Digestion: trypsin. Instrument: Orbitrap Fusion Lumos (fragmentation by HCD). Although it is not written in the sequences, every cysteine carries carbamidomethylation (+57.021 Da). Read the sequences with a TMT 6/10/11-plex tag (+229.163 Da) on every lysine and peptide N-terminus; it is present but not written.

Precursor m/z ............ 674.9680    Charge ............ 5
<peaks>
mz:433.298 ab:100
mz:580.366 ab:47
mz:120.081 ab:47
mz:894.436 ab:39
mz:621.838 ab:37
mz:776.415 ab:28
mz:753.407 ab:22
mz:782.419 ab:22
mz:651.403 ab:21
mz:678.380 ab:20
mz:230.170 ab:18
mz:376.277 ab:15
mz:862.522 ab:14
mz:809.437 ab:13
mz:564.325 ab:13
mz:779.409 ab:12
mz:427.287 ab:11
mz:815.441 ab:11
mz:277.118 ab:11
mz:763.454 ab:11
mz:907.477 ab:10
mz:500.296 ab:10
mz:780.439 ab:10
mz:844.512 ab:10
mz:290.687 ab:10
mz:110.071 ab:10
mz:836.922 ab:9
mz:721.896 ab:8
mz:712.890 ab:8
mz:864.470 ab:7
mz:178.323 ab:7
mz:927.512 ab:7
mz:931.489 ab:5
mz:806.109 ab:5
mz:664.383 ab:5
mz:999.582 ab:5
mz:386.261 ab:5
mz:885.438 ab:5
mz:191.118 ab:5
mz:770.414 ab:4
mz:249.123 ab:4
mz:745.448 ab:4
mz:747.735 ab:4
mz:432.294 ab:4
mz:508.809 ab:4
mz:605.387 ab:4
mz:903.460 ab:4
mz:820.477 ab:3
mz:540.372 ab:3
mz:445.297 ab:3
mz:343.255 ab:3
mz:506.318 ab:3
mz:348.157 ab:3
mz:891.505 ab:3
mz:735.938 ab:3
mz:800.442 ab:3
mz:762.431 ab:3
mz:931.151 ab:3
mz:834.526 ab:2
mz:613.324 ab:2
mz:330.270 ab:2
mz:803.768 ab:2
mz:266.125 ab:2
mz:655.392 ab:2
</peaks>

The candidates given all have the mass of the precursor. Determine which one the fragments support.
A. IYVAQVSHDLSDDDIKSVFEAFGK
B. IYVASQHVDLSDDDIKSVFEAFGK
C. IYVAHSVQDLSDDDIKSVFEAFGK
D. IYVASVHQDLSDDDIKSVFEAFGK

It's D: IYVASVHQDLSDDDIKSVFEAFGK.

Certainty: confident
Assigned peaks:
mz,ion
110.071,imm. H
120.081,imm. F
230.170,whole tag
249.123,internal-FE-CO
266.125,internal-HQ
277.118,internal-FE
290.687,y(3)^2+
343.255,b(1)
348.157,internal-FEA
376.277,y(1)
427.287,internal-KS-H2O
433.298,y(2)
445.297,internal-KS
500.296,b(7)^2+
506.318,b(2)
564.325,b(8)^2+
580.366,y(3)
605.387,b(3)
613.324,b(9)-NH3^2+
621.838,b(9)^2+
651.403,y(4)
678.380,b(10)^2+
712.890,b(11)-H2O^2+
721.896,b(11)^2+
735.938,y(9)^2+
745.448,b(5)-H2O
753.407,b(16)^3+
762.431,y(5)-H2O
763.454,b(5)
779.409,b(12)^2+
780.439,y(5)
782.419,b(17)^3+
815.441,b(18)^3+
834.526,a(6)
836.922,b(13)^2+
844.512,b(6)-H2O
862.522,b(6)
864.470,b(19)^3+
885.438,b(14)-H2O^2+
894.436,b(14)^2+
907.477,b(20)^3+
927.512,y(6)
931.151,b(21)^3+
931.489,b(21)^3+ iso1
999.582,b(7)